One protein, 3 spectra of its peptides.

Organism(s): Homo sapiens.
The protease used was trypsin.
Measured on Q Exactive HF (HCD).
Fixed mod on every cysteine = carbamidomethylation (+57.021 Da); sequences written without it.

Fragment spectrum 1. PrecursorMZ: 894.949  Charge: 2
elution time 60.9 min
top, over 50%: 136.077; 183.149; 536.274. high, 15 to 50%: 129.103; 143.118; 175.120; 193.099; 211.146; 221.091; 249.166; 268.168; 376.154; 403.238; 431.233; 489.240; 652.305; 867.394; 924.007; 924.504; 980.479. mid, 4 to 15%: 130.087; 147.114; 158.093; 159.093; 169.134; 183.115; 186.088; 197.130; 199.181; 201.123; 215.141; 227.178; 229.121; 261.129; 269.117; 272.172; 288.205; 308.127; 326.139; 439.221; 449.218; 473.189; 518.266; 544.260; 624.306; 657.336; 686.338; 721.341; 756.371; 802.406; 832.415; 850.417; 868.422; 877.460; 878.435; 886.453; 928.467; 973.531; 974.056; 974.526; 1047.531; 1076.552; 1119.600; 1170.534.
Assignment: M[Oxidation]LDLYSQISSVPIGYS, probability 99%
Labelled peaks:
ion	m/z
y_5	536.274
Y immonium	136.077
internal-PIG	268.168
internal-PIGY	431.233
b_3	376.154
b_4	489.240
b_5	652.305
b_7	867.394
b_8	980.479
y_3-H2O	308.127
b_2	261.129
y_5-H2O	518.266
b_2-CH4SO	197.130
y_4	439.221
a_5	624.306
y_2	269.117
y_3	326.139

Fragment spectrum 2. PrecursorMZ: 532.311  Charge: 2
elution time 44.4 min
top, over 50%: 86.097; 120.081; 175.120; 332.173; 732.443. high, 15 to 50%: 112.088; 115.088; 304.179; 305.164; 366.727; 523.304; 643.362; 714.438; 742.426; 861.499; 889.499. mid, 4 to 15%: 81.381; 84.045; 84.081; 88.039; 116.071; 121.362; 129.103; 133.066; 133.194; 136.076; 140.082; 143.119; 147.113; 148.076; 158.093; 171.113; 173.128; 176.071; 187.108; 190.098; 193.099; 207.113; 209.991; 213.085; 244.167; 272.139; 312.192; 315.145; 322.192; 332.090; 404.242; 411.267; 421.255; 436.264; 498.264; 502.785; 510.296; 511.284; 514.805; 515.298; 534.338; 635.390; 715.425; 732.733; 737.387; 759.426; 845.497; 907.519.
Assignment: [Formyl]-FRPTLVFR, probability 85%
Labelled peaks:
ion	m/z
y_6	732.443
L/I immonium	86.097
y_1	175.120
F immonium	120.081
b_2	332.173
b_6	742.426
y_6 2+	366.727
y_2-NH3	305.164
b_5	643.362
y_6-H2O	714.438
prec-H2O 2+	523.304
a_2	304.179
b_7	889.499
R-NH3 immonium	112.088
a_7	861.499
y_1-NH3	158.093
y_5	635.390
a_1	148.076
y_6-NH3	715.425
y_7-NH3 2+	436.264
y_3	421.255
y_2	322.192
y_4	534.338
internal-PTL	312.192
b_1	176.071
b_2-NH3	315.145

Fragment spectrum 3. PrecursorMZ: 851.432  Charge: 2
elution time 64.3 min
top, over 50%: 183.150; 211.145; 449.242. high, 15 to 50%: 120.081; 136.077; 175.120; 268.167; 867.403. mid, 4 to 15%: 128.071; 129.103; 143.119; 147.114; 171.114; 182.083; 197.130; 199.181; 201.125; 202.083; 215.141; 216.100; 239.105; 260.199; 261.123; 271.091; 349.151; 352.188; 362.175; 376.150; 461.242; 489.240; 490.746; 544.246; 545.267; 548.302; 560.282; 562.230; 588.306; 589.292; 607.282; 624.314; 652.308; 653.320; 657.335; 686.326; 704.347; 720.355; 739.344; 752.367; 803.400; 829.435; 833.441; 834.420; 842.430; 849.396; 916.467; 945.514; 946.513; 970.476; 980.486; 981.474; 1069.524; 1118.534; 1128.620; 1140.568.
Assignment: M[Oxidation]LDLYSQISSVPIGY, probability 99%
Labelled peaks:
ion	m/z
y_4	449.242
Y immonium	136.077
internal-PIG	268.167
b_7	867.403
b_4	489.240
b_3	376.150
b_5	652.308
b_8	980.486
y_2	239.105
y_3	352.188
b_2	261.123
y_9-NH3	946.513
y_1	182.083
y_9-H2O	945.514
a_4	461.242
a_5	624.314
b_6	739.344
b_2-CH4SO	197.130
b_7-H2O	849.396
b_7-CH4SO	803.400
y_5	548.302
b_5-CH4SO	588.306
prec-H2O 2+	842.430

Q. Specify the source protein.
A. 4-aminobutyrate aminotransferase, mitochondrial (ABAT, P80404).

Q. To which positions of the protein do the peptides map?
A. MLDLYSQISSVPIGY (93-107), MLDLYSQISSVPIGYS (93-108), FRPTLVFR (474-481).

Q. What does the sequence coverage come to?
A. Residue count: 24 covered of 500 total (5%).